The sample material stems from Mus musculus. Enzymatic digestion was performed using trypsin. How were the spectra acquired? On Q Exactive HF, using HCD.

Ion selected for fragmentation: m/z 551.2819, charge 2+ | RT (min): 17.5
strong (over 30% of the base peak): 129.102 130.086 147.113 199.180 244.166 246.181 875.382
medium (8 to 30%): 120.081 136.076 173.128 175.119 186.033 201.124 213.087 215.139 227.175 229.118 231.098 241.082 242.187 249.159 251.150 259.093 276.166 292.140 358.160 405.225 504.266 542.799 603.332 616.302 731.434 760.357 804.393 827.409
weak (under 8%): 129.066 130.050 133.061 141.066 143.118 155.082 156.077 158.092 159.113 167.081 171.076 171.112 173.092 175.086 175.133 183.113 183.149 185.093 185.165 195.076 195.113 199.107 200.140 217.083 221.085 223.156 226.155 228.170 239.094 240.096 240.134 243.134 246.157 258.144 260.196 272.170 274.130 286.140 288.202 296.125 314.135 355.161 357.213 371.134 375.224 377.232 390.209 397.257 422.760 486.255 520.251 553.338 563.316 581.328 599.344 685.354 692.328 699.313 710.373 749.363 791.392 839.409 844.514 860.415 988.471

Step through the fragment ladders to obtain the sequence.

Taking the precursor at m/z 551.2819 with its charge of 2+, we get a neutral mass of 1100.549 Da.

y series, C-terminal residue first, counted from water plus a proton (19.018):
y1 175.119: +156.101 = R
y2 276.166: +101.047 = T
y3 390.209: +114.043 = N
y5 616.302: +226.093 = perhaps E + P (order unknown)
y7 760.357: +144.055 = perhaps G + S (order unknown)
y8 875.382: +115.025 = D
y9 988.471: +113.089 = L/I
Remainder from the last y ion to MH+: 113.09 = L/I

Reading from the N-terminal end, the b series starts at a proton (1.007):
b2 227.175: +226.168 = a mass that would fit L/I + L/I
b? 486.255: +259.080 = perhaps M + Q (order unknown)

Result: LLD(144.055 Da)(226.093 Da)NTR, incomplete where a mass is shown. I and L are not distinguished.

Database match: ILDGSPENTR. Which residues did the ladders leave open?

144.055: GS, 144.053 by calculation
226.093: PE, 226.095 by calculation
Calculated mass 1100.546 Da; observed 1100.549 Da.

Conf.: almost certain, 99%
Interpreted peaks: 175.119 -> y1 | 276.166 -> y2 | 390.209 -> y3 | 616.302 -> y5 | 760.357 -> y7 | 875.382 -> y8 | 988.471 -> y9 | 227.175 -> b2 | 486.255 -> b5 | 158.092 -> y1-NH3 | 199.180 -> a2